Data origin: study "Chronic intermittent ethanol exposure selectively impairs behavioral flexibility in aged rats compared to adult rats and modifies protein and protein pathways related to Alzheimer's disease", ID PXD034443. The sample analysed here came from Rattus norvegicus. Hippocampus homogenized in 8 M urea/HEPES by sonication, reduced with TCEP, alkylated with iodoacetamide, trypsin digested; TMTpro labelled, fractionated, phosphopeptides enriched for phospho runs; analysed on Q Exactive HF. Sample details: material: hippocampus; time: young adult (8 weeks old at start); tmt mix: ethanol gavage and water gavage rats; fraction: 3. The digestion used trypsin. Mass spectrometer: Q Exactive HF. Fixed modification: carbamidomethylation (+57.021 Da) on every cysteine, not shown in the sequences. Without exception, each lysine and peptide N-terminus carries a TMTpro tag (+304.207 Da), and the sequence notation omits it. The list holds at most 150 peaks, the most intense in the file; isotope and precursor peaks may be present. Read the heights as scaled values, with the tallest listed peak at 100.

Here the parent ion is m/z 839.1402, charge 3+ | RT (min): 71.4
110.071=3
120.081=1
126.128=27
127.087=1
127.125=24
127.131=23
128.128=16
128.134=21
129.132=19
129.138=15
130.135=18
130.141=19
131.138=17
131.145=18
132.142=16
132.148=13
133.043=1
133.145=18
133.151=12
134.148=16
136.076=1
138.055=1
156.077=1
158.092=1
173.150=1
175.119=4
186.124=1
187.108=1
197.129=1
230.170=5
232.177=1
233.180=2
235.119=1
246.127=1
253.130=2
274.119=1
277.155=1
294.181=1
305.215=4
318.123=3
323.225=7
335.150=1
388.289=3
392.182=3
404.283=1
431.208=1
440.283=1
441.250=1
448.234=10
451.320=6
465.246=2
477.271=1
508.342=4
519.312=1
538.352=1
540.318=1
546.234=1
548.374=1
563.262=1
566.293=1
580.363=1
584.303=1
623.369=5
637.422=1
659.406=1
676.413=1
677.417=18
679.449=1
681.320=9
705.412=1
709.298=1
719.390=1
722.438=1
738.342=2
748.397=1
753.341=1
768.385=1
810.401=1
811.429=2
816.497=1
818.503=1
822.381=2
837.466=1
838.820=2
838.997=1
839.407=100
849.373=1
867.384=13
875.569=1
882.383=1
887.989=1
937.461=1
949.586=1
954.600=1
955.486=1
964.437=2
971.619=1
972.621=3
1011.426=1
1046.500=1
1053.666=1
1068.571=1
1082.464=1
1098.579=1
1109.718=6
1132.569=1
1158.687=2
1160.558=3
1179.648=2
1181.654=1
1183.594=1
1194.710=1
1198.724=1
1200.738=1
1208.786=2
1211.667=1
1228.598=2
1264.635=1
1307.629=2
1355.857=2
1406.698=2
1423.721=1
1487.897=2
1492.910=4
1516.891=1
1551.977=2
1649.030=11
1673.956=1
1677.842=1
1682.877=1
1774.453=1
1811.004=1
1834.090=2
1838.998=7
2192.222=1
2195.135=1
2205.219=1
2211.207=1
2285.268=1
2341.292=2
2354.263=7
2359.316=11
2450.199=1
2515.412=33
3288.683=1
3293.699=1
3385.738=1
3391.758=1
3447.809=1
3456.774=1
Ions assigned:
- 2515.412: p
- 126.128: reporter ion
- 127.125: reporter ion
- 127.131: reporter ion
- 128.134: reporter ion
- 129.132: reporter ion
- 130.141: reporter ion
- 677.417: y3
- 133.145: reporter ion
- 130.135: reporter ion
- 131.145: reporter ion
- 131.138: reporter ion
- 132.142: reporter ion
- 134.148: reporter ion
- 128.128: reporter ion
- 129.138: reporter ion
- 867.384: b5
- 132.148: reporter ion
- 133.151: reporter ion
- 1649.030: y9
- 681.320: b3
- 1838.998: b11
- 1109.718: y4
- 451.320: y1
- 305.215: cleaved tag
- 972.621: int(PPVFVK)
- 1160.558: b8
- 1406.698: b10
- 465.246: b1
- 1208.786: y5
- 964.437: b6
- 738.342: b4
- 1355.857: y6
- 1551.977: y8
- 1307.629: b9
- 566.293: b2
- 133.043: Imm-C(cam)
- 1811.004: a11
- 120.081: Imm-F
- 294.181: int(PPV)
- 540.318: int(PPVFV)
- 441.250: int(PPVF)
- 1132.569: a8
- 580.363: y2
- 679.449: int(FVK)
- 659.406: y3-H2O
- 875.569: int(PVFVK)
- 849.373: b5-H2O
- 816.497: y9-NH3++
Candidates:
1. CTN(deam)GEPPVFVKPEK | 0.99
Chemical formula: C95[13C]21H186N20[15N]6O32S
Error: +0.6 ppm
Explained intensity: 63%
Bond coverage: 12 of 13
Organism: Rattus norvegicus
Neutral mass: 2514.399 Da
Stretches of unproven order: P7-V8